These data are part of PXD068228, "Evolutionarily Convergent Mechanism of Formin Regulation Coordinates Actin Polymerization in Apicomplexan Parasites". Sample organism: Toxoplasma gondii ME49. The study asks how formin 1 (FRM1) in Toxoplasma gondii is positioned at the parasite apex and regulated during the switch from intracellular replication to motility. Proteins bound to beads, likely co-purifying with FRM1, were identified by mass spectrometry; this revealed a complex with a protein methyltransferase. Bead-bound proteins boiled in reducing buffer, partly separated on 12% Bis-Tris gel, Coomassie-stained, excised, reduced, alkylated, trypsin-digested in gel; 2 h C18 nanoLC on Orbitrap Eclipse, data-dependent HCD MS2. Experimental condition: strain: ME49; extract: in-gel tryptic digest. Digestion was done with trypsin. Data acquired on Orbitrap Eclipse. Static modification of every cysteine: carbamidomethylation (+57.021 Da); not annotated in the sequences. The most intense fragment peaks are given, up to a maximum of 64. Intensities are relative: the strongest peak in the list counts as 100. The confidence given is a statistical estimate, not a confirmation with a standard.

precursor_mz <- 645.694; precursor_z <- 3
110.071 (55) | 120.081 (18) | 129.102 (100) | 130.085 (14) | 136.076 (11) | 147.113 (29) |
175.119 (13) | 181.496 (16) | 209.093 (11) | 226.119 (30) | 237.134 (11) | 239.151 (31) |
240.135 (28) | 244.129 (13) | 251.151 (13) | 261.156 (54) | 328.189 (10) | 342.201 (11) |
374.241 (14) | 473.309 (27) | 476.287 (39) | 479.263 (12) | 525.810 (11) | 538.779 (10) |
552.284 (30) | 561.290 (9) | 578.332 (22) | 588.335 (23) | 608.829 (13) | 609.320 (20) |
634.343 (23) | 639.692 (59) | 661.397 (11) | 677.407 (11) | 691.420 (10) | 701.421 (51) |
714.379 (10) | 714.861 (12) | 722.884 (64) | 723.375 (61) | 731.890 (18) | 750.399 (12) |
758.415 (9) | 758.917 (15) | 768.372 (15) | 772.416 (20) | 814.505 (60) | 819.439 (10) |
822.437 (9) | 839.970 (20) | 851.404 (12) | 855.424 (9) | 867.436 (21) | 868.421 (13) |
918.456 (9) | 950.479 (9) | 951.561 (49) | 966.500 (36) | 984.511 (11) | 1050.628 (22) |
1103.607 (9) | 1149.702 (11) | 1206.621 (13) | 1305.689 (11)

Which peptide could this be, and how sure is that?
QKNNETAVVHLLDVLNK, 0.99

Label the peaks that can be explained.
110.07 immonium H, 120.08 b2-18^2, 129.10 y1-18, 130.09 y1-17, 147.11 y1, 237.13 internal VH, 239.15 b2-18, 240.14 b2-17, 244.13 y2-17, 251.15 internal HL, 261.16 y2, 328.19 internal LDV, 342.20 internal LLD, 374.24 y3, 473.31 y4, 476.29 y8^2, 479.26 internal HLLD, 552.28 b10-18^2, 561.29 b10^2, 588.34 y5, 608.83 b11-18^2, 609.32 b11-17^2, 639.69 precursor-18^3, 661.40 y12^2, 701.42 y6, 722.88 b13-18^2, 723.38 b13-17^2, 731.89 b13^2, 768.37 b7-18, 772.42 b14-18^2, 814.51 y7, 839.97 y15^2, 867.44 b8-18, 868.42 b8-17, 951.56 y8, 966.50 b9-18, 984.51 b9, 1050.63 y9, 1149.70 y10